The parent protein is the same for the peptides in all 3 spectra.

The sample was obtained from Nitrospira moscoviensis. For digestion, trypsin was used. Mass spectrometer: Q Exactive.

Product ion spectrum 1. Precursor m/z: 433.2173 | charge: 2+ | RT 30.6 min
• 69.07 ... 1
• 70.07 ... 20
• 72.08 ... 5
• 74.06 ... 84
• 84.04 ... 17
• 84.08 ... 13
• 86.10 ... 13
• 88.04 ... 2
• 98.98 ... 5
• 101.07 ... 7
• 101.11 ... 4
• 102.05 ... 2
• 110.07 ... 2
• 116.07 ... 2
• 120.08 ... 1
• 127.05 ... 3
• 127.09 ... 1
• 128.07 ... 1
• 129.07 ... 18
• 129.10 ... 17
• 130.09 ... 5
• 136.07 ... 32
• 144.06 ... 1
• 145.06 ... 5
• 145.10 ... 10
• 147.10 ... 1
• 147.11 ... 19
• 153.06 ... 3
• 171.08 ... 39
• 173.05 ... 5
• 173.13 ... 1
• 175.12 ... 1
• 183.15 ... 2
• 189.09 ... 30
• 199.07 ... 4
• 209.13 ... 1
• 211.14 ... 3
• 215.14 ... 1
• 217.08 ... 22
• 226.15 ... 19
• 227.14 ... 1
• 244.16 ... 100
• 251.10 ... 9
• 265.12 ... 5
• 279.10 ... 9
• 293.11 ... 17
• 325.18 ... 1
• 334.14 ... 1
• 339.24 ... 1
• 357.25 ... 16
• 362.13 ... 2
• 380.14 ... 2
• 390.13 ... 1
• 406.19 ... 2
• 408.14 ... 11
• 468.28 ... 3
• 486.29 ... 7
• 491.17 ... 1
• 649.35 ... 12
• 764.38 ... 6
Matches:
* TDYELPK - 99%
Matched peaks: immonium P 70.07 | a1 74.06 | immonium E-H2O 84.04 | immonium K-NH3 84.08 | immonium L/I 86.10 | immonium D 88.04 | immonium K 101.11 | immonium E 102.05 | y1-H2O 129.10 | y1-NH3 130.09 | immonium Y 136.07 | y1 147.11 | internal-LP-CO 183.15 | a2 189.09 | b2-H2O 199.07 | internal-LP 211.14 | b2 217.08 | y2-H2O 226.15 | y2-NH3 227.14 | y2 244.16 | internal-DY-CO 251.10 | internal-YE-CO 265.12 | internal-DY 279.10 | internal-YE 293.11 | y5^2+ 325.18 | y3-H2O 339.24 | y3 357.25 | b3-H2O 362.13 | b3 380.14 | internal-DYE-H2O 390.13 | internal-YEL 406.19 | internal-DYE 408.14 | y4-H2O 468.28 | y4 486.29 | b4-H2O 491.17 | y5 649.35 | y6 764.38

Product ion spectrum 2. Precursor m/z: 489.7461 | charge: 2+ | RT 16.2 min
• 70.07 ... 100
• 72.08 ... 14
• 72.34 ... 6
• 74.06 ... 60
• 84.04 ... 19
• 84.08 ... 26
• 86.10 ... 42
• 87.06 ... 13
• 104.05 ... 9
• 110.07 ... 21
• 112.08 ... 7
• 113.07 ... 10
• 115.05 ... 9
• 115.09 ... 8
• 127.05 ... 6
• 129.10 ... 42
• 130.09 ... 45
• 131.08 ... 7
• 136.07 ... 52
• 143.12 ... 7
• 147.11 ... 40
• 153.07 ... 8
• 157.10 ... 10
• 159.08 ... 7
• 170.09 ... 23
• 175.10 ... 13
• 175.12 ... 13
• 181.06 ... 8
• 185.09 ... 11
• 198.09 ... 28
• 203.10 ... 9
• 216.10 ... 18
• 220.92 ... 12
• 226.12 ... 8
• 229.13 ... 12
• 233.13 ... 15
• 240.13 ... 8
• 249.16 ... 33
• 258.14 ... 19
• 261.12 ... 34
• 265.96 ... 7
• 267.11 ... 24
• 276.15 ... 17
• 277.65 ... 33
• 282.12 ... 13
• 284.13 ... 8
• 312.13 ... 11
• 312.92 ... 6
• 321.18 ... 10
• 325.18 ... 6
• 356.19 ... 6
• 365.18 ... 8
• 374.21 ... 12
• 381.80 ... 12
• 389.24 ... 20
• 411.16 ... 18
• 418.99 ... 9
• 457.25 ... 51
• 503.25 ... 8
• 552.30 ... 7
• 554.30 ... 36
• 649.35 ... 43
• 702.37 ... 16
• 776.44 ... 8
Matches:
* GGTNPYIEK - 99%
Matched peaks: immonium P 70.07 | immonium T 74.06 | immonium E-H2O 84.04 | immonium K-NH3 84.08 | immonium L/I 86.10 | a2 87.06 | b2 115.05 | y1-H2O 129.10 | y1-NH3 130.09 | immonium Y 136.07 | y1 147.11 | b3-H2O 198.09 | b3 216.10 | y2-H2O 258.14 | y2 276.15 | b4-H2O 312.13 | y5^2+ 325.18 | internal-PYI 374.21 | y3 389.24 | internal-PYIE 503.25 | y4 552.30 | y5 649.35

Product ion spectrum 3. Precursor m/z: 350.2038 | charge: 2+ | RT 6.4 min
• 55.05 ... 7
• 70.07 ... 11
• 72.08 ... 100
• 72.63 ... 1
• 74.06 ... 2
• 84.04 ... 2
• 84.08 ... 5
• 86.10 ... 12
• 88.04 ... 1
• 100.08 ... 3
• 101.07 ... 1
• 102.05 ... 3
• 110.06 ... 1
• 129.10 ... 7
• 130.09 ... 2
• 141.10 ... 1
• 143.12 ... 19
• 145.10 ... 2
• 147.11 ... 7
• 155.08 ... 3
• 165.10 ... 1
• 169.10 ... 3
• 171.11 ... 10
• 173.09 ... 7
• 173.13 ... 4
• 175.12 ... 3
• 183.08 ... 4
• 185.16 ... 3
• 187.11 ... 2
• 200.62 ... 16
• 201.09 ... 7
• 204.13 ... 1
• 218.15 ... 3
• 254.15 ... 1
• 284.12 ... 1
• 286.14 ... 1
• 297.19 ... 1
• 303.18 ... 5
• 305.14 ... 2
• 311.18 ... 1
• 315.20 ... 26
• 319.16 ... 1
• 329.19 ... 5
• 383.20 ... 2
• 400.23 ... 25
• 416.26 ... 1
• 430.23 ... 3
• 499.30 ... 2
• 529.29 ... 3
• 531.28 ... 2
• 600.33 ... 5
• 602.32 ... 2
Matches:
* VAVDPAK - 99%
Matched peaks: immonium P 70.07 | immonium V 72.08 | immonium K-NH3 84.08 | immonium D 88.04 | y1-H2O 129.10 | y1-NH3 130.09 | internal-PA-CO 141.10 | a2 143.12 | y1 147.11 | internal-PA 169.10 | b2 171.11 | y2 218.15 | internal-DPA 284.12 | y3-H2O 297.19 | y3 315.20 | y4 430.23 | y5 529.29 | y6 600.33

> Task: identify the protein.
2Fe-2S ferredoxin (fdxB, A0A0K2GI98).

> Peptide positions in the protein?
GGTNPYIEK (2-10), TDYELPK (11-17), VAVDPAK (34-40).

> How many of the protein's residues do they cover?
The sequence coverage is 23 of 138 residues, equal to 17%.